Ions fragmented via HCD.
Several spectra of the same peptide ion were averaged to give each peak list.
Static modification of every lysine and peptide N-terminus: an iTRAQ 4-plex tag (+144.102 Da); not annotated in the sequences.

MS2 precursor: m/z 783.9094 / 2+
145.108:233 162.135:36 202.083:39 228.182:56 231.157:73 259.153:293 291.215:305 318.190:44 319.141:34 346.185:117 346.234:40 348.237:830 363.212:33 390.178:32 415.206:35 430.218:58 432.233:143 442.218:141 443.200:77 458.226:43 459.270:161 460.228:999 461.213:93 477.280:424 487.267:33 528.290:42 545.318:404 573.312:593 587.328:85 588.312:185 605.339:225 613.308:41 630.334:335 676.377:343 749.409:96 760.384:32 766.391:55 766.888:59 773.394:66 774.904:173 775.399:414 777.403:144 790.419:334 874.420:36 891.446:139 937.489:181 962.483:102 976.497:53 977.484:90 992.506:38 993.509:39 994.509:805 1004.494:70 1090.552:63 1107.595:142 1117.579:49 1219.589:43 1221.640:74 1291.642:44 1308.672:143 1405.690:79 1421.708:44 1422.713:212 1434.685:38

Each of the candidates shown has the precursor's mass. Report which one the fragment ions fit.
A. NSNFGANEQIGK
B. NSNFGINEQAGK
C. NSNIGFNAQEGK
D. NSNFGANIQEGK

C = NSNIGFNAQEGK.

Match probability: 0.99
Ion assignments: intact tag = 145.108, int(SN) = 202.083, a1 = 231.157, b1 = 259.153, y1 = 291.215, a2 = 318.190, int(GFN) = 319.141, b2 = 346.185, y2 = 348.237, int(GFNA) = 390.178, a3 = 432.233, b3-H2O = 442.218, b3-NH3 = 443.200, y3-H2O = 459.270, b3 = 460.228, int(FNAQ) = 461.213, y3 = 477.280, a4 = 545.318, b4 = 573.312, y4-H2O = 587.328, y4-NH3 = 588.312, y4 = 605.339, b5-NH3 = 613.308, b5 = 630.334, y5 = 676.377, a6 = 749.409, y6-NH3 = 773.394, precursor-H2O²⁺ = 774.904, precursor-NH3²⁺ = 775.399, b6 = 777.403, y6 = 790.419, b7-NH3 = 874.420, b7 = 891.446, y7 = 937.489, b8 = 962.483, y8-H2O = 976.497, y8-NH3 = 977.484, y8 = 994.509, b9 = 1090.552, y9 = 1107.595, b10 = 1219.589, y10 = 1221.640, y11-NH3 = 1291.642, y11 = 1308.672